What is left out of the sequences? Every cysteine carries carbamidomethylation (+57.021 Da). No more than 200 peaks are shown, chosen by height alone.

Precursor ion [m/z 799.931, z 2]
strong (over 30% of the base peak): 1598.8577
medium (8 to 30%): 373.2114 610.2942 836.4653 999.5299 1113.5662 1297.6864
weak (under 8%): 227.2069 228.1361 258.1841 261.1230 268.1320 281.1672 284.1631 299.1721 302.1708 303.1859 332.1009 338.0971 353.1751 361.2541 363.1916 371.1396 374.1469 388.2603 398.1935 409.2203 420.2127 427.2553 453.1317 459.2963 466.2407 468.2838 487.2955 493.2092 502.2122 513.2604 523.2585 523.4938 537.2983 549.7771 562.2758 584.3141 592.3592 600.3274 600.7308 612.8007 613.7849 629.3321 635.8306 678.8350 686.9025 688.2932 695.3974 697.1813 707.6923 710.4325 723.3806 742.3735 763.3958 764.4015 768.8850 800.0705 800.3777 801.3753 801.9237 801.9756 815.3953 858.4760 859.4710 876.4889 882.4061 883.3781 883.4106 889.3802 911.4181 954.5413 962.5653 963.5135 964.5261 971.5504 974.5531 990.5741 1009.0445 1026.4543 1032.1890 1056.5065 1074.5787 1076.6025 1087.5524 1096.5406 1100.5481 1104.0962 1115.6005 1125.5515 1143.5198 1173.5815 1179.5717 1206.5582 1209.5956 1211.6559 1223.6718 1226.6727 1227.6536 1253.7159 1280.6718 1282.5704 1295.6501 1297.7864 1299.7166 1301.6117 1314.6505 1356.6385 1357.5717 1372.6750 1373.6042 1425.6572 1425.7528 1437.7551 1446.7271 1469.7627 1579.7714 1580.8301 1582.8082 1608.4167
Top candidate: SK[+86.0368]AINYLISGYQR (90%)
Explained intensity: 63%
Backbone bonds with an ion: 9 of 12
Taxon: Mus musculus
Identified fragments: precursor = 1598.8577; y5 = 610.2942; y7 = 836.4653; y9 = 1113.5662; y11 = 1297.6864; y8 = 999.5299; b3 = 373.2114; y6 = 723.3806; y4 = 523.2585; b7-NH3 = 859.4710; b7 = 876.4889; b6 = 763.3958; y9-NH3 = 1096.5406; b2 = 302.1708; y10 = 1226.6727; b9 = 1076.6025; b2-H2O = 284.1631; b7-H2O = 858.4760; internal AIN = 299.1721; b8-H2O = 971.5504; b5 = 600.3274; y11-NH3 = 1280.6718; b10-H2O = 1115.6005; y3 = 466.2407; b4-H2O = 468.2838

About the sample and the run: The sample material stems from Mus musculus. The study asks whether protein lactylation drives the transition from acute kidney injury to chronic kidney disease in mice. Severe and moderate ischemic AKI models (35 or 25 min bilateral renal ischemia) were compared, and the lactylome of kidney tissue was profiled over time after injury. The sample: material: kidney. Digestion of the proteins employed trypsin. The measurements were made on timsTOF Pro. Fragment peaks have been charge-reduced to 1+ wherever their charge could be determined.